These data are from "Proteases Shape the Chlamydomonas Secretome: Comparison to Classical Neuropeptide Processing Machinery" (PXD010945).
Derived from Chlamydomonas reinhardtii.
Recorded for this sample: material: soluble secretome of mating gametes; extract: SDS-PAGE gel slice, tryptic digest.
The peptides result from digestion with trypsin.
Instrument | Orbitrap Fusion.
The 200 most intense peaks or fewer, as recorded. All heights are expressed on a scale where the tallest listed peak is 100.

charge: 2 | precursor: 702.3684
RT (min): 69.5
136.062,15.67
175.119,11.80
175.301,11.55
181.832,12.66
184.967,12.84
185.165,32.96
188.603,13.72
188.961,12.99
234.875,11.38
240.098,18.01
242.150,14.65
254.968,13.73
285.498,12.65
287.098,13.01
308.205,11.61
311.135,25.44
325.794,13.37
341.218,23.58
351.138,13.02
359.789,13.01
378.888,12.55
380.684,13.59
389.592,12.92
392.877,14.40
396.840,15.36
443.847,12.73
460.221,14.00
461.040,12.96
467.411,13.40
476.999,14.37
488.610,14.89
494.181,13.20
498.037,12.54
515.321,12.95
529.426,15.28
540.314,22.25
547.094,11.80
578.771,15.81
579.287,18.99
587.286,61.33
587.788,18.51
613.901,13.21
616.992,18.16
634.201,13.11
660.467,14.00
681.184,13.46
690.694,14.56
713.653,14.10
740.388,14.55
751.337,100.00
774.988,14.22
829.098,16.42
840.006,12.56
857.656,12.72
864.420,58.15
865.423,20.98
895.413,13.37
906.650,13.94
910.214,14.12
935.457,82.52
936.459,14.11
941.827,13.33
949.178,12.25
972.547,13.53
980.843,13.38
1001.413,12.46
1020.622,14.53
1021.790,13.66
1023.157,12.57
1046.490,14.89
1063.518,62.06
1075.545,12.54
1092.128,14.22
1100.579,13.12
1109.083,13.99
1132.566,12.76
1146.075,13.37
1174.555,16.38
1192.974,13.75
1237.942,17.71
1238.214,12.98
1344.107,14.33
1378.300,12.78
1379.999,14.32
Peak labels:
* 175.119 = y1
* 185.165 = a2
* 242.150 = int ALG
* 341.218 = b3
* 540.314 = b5
* 579.287 = y4
* 587.286 = y10-H2O^2
* 587.788 = y10-H2O^2 iso1
* 751.337 = y6
* 864.420 = y7
* 865.423 = y7 iso1
* 935.457 = y8
* 936.459 = y8 iso1
* 1046.490 = y9-NH3
* 1063.518 = y9
* 1100.579 = b10
* 1174.555 = y10-NH3
Proposed sequence: VIQQALGDFQER (99%)
Precursor error: +1.3 ppm
Bond coverage: 7 of 11
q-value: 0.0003
Protein match: Uncharacterized protein (CHLRE_12g551900v5, A8IYJ5)
Organism: Chlamydomonas reinhardtii